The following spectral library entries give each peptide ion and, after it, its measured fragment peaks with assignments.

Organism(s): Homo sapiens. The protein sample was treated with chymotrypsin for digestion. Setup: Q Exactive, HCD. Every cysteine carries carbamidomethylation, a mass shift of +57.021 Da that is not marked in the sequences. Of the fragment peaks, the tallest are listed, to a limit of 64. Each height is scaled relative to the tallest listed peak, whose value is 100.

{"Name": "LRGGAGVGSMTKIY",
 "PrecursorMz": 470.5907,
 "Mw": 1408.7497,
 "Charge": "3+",
 "mass_to_charge": [120.081, 129.102, 133.061, 136.076, 143.081, 145.061, 165.054, 166.086, 182.081, 191.085, 199.181, 212.139, 230.150, 258.091, 277.118, 292.187, 295.166, 320.697, 325.222, 328.177, 343.234, 353.681, 359.136, 361.190, 377.148, 391.199, 423.258, 427.276, 431.804, 444.271, 445.800, 455.271, 456.267, 474.275, 484.299, 487.233, 488.343, 500.942, 502.341, 512.294, 524.307, 559.364, 561.305, 567.875, 569.314, 583.368, 600.315, 611.362, 614.847, 618.328, 623.392, 625.448, 631.320, 637.824, 640.388, 655.347, 668.384, 727.421, 737.406, 755.415, 781.392, 799.398, 886.460, 987.502],
 "height": [20, 47, 6, 18, 5, 5, 17, 14, 31, 6, 9, 5, 32, 4, 4, 20, 6, 4, 4, 4, 10, 7, 5, 6, 10, 11, 8, 4, 5, 4, 22, 7, 4, 10, 10, 5, 8, 4, 20, 100, 23, 14, 4, 6, 7, 37, 11, 31, 5, 15, 7, 6, 9, 5, 4, 9, 19, 4, 8, 10, 6, 7, 4, 5],
 "annotation": ["", "", "", "immonium Y", "", "GS internal", "", "", "y1", "", "", "TK-H2O internal", "TK internal", "", "", "", "y2", "", "TKI-H2O internal", "y5++", "TKI internal", "", "", "MTK internal", "GSMT internal", "y7-H2O++", "y3", "a5", "", "", "", "b5", "", "MTKI internal", "a6", "", "", "", "", "b6", "y4", "", "", "", "", "a7", "", "b7", "b13++", "", "", "", "", "", "a8", "y5", "b8", "a9", "b9-H2O", "b9", "y7-H2O", "y7", "b10", "b11"]}
Assignment confidence: 0.99

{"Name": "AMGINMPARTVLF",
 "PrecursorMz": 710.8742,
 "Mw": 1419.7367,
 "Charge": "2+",
 "mass_to_charge": [120.081, 127.087, 129.102, 143.118, 157.133, 166.086, 169.097, 171.113, 175.090, 185.128, 185.165, 201.123, 203.085, 228.134, 229.155, 231.170, 244.129, 260.106, 263.139, 279.170, 282.181, 285.156, 302.153, 324.191, 345.195, 357.122, 364.185, 373.189, 374.149, 381.250, 416.195, 442.212, 470.205, 477.268, 487.234, 497.323, 509.207, 511.207, 513.258, 522.264, 525.247, 525.315, 530.299, 542.276, 557.800, 618.269, 635.385, 638.402, 671.328, 695.411, 794.479, 803.476, 841.435, 883.482, 912.502, 934.517, 940.504, 965.508, 1043.512, 1048.560, 1053.580, 1114.586, 1142.584, 1218.668],
 "height": [20, 20, 6, 14, 4, 18, 4, 6, 28, 3, 3, 3, 27, 6, 3, 8, 4, 43, 4, 18, 5, 12, 4, 6, 20, 5, 6, 7, 4, 4, 3, 7, 7, 77, 6, 3, 4, 8, 4, 4, 4, 4, 12, 4, 4, 7, 3, 7, 3, 3, 3, 100, 5, 7, 4, 23, 7, 3, 7, 71, 4, 11, 18, 26],
 "annotation": ["immonium F", "", "", "GI-CO internal", "", "y1", "PA internal", "GI internal", "a2", "", "", "TV internal", "b2", "IN internal", "", "", "", "b3", "", "y2", "", "GIN internal", "MGI internal", "", "a4", "", "", "b4", "", "", "MGIN internal", "", "b5-NH3", "", "b5", "", "", "", "b10-H2O++", "b10++", "", "PARTV internal", "", "", "", "b6", "y5", "PARTVL internal", "", "", "", "y7", "", "", "", "y8", "", "", "b10", "y9", "", "a11", "b11", "y11"]}
Assignment confidence: 0.99

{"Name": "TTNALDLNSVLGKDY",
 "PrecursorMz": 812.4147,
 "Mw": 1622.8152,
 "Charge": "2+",
 "mass_to_charge": [120.081, 129.102, 130.086, 136.075, 157.097, 158.092, 175.108, 182.081, 185.092, 186.087, 186.124, 203.102, 216.097, 221.128, 245.076, 271.103, 277.118, 287.134, 297.108, 299.139, 299.171, 299.202, 301.151, 302.150, 317.145, 344.157, 360.187, 370.171, 371.155, 388.182, 412.183, 414.193, 414.243, 425.202, 456.245, 466.231, 473.272, 482.224, 483.235, 501.269, 511.251, 529.260, 581.256, 595.308, 598.284, 616.294, 642.346, 694.375, 711.359, 714.377, 729.376, 781.409, 803.877, 827.456, 895.450, 942.490, 1008.532, 1055.573, 1106.557, 1123.561, 1236.647, 1240.640, 1307.683, 1421.726],
 "height": [11, 62, 24, 10, 15, 21, 48, 12, 18, 28, 52, 41, 11, 9, 16, 12, 10, 15, 18, 24, 17, 20, 29, 10, 38, 8, 12, 20, 9, 72, 8, 10, 22, 30, 13, 10, 9, 100, 11, 17, 12, 9, 9, 80, 8, 9, 10, 15, 8, 8, 9, 27, 11, 8, 37, 18, 36, 14, 9, 97, 53, 8, 28, 32],
 "annotation": ["", "", "", "immonium Y", "", "NA-CO internal", "a2", "y1", "b2-H2O", "NA internal", "GK internal", "b2", "TN internal", "", "", "", "", "TNA internal", "y2", "", "NAL internal", "", "NSV internal", "", "b3", "", "a4", "b4-H2O", "b4-NH3", "b4", "", "", "", "y3", "LDLN internal", "", "a5", "y4", "", "b5", "", "", "", "y5", "b6-H2O", "b6", "", "y6", "", "", "b7", "y7", "", "", "y8", "", "y9", "", "", "y10", "y11", "", "y12", "y13"]}
Assignment confidence: 0.99